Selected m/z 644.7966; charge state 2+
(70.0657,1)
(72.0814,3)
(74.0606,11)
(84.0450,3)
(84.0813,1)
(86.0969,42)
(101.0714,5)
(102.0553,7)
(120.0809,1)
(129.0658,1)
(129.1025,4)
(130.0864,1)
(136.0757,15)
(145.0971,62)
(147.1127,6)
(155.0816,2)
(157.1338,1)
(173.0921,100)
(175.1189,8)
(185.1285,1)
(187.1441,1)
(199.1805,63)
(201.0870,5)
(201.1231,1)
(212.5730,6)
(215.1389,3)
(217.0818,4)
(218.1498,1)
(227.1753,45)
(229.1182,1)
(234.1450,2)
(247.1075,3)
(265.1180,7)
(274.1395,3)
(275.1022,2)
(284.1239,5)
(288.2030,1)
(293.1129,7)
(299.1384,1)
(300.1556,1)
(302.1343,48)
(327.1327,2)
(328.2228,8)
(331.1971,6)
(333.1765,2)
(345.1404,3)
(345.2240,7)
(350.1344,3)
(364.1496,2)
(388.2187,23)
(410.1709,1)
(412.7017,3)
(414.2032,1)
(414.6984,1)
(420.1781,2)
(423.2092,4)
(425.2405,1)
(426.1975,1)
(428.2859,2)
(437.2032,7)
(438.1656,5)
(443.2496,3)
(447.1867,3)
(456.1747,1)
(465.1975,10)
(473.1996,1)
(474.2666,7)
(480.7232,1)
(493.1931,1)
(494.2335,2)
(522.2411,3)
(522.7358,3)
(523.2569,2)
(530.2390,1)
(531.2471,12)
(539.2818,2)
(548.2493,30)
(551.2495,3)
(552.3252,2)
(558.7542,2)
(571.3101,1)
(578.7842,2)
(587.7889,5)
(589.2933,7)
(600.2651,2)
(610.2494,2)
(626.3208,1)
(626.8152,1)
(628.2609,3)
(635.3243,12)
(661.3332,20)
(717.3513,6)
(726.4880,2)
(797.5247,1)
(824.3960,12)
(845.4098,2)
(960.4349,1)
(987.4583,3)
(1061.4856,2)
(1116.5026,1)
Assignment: TAEYYIC[Carbamidomethyl]GPSK
Certainty: 0.99
Not ruled out: none in contention
Modifications: carbamidomethylation on C7 | Elemental formula: C57H85N13O19S | Theoretical neutral mass: 1287.5805 Da | Mass error: -1.5 ppm | Share of listed intensity explained: 63% | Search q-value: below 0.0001 | Protein: nitric oxide dioxygenase (CNAG_01464, J9VW78) | Residues: 463-473 | Observed mass: 1287.579 Da
Matched peaks:
147.1127  y(1)
234.1450  y(2)
331.1971  y(3)
388.2187  y(4)
548.2493  y(5)
661.3332  y(6)
824.3960  y(7)
412.7017  y(7)(2+)
987.4583  y(8)
494.2335  y(8)(2+)
1116.5026  y(9)
558.7542  y(9)(2+)
173.0921  b(2)
302.1343  b(3)
465.1975  b(4)
628.2609  b(5)
129.1025  y(1)-H2O
130.0864  y(1)-NH3
530.2390  y(5)-H2O
155.0816  b(2)-H2O
284.1239  b(3)-H2O
447.1867  b(4)-H2O
610.2494  b(5)-H2O
74.0606  a(1)
145.0971  a(2)
274.1395  a(3)
437.2032  a(4)
600.2651  a(5)
201.0870  int AE
265.1180  int EY-CO
275.1022  int EY-H2O
293.1129  int EY
299.1384  int YY-CO
327.1327  int YY
364.1496  int AEY
438.1656  int EYY-H2O
456.1747  int EYY
70.0657  immonium P
84.0450  immonium E-H2O
84.0813  immonium K-NH3
86.0969  immonium L/I
102.0553  immonium E
136.0757  immonium Y
Probable second peptide in the scan: LLTDQQDEGLR (2+, m/z 644.33): y(1) 175.1189, b(2) 227.1753, y(2) 288.2030, b(3) 328.2228, y(3) 345.2240, b(4) 443.2496, y(4) 474.2666, b(5) 571.3101, y(5) 589.2933, y(6) 717.3513, y(7) 845.4098, y(8) 960.4349, y(9) 1061.4856

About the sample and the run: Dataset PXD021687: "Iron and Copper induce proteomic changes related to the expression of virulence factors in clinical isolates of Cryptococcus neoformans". Sample source (organism): Cryptococcus neoformans VNI. Sample conditions: strain: clinical isolate 2807 (VNI); material: cytoplasmic protein extract of yeast cells; medium: minimal medium. The digestion used trypsin. The mass spectrometer used for acquisition was Q Exactive HF.